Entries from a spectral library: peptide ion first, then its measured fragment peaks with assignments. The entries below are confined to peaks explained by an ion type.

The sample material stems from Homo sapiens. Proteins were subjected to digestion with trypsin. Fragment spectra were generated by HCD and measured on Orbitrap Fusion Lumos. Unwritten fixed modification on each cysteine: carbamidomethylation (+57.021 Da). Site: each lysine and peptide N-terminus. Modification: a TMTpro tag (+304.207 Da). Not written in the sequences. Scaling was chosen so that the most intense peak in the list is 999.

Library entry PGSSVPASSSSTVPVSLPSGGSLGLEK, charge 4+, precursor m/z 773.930
141.10	28	internal PA-CO
169.10	24	internal PA
169.13	76	internal VP-CO
197.13	43	internal VP
238.12	41	internal PAS-H2O
256.13	77	internal PAS
266.15	104	internal SVP-H2O
284.16	138	internal SVP
299.13	31	internal PSGG
386.17	34	internal PSGGS
397.24	49	internal TVPV
430.19	28	internal PASSS
451.32	249	y1
499.25	24	internal PSGGSL
546.32	26	b3
562.35	31	y2-H2O
580.36	332	y2
615.34	79	b4-H2O
624.86	180	y10++
633.35	161	b4
693.45	101	y3
704.43	66	a5
714.41	111	b5-H2O
732.42	999	b5
750.47	332	y4
822.98	81	y14++
863.55	52	y5
900.51	98	b7
950.58	30	y6
987.54	58	b8
1007.61	29	y7
1064.63	41	y8
1074.58	24	b9
1151.66	36	y9
1161.61	24	b10
1248.71	301	y10
1331.68	51	b12-H2O
1448.76	33	b13
Estimated probability: 99%

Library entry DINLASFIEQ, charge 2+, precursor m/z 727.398
120.08	542	imm. F
147.08	202	y1
215.14	46	internal IE-CO
243.13	56	internal IE
258.11	417	y2-H2O
276.12	56	y2
389.20	31	y3
420.24	218	b1
533.33	143	b2
647.37	999	b3
732.46	114	a4
760.45	396	b4
803.49	37	a5
831.49	420	b5
890.53	42	a6
900.51	875	b6-H2O
918.52	442	b6
1037.59	122	a7
1047.58	266	b7-H2O
1065.59	201	b7
1178.67	55	b8
Estimated probability: 99%